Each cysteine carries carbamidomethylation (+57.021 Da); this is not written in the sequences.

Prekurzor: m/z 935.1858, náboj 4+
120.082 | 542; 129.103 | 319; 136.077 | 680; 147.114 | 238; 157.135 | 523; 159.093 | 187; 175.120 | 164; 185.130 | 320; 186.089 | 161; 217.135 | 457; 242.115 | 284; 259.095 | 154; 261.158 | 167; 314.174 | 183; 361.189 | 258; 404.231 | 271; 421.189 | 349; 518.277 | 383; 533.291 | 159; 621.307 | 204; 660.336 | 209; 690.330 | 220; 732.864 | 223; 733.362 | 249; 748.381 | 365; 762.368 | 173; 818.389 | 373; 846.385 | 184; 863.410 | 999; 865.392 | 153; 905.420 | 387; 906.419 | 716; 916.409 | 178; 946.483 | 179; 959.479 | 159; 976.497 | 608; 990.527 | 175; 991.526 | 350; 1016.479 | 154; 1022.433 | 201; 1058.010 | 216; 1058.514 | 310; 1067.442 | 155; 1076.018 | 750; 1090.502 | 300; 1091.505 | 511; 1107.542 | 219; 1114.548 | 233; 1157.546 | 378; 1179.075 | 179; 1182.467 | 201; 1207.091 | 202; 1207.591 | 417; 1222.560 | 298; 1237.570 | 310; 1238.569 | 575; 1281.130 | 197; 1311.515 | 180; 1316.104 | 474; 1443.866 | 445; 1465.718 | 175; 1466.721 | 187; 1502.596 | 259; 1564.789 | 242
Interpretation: KFQVQEQQLPETRYDMEYMADMLDNTNLMR (0.90)
Formula: C159H249N43O53S4
Theoretical neutral mass: 3736.6994 Da
Precursor mass error: +3.9 ppm
Share of listed intensity explained: 33%
From protein: 116 kDa U5 small nuclear ribonucleoprotein component (LOC113494621, A0A7E5VKK1)
Species: Trichoplusia ni
Measured neutral mass: 3736.714 Da
Residues whose order the peaks leave open: K1-Q3, V4-E17, M19-A20, N25-T26, N27-M29
Interpreted peaks: y1 +R 175.12; y4 +NLM 533.29; y6 +NT 748.38; y7 +D 863.41; y8 +L 976.50; y9 +M 1107.54; y10 +D 1222.56; b3 +KFQ 404.23; b17^2 1076.02; b18^2 +Y 1157.55; b21^2 +MAD 1316.10; y7-NH3 846.39; y8-NH3 959.48; y9-NH3 1090.50; imm. F 120.08; imm. Y 136.08

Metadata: The specimen is from Trichoplusia ni. Sample conditions: strain: High Five cells; material: purified recombinant human UBR4/KCMF1/CALM1 complex with copurified insect proteins; extract: HisTrap affinity and size-exclusion purification. Digestion enzyme: trypsin. Instrument = Orbitrap Exploris 480; fragmentation = HCD.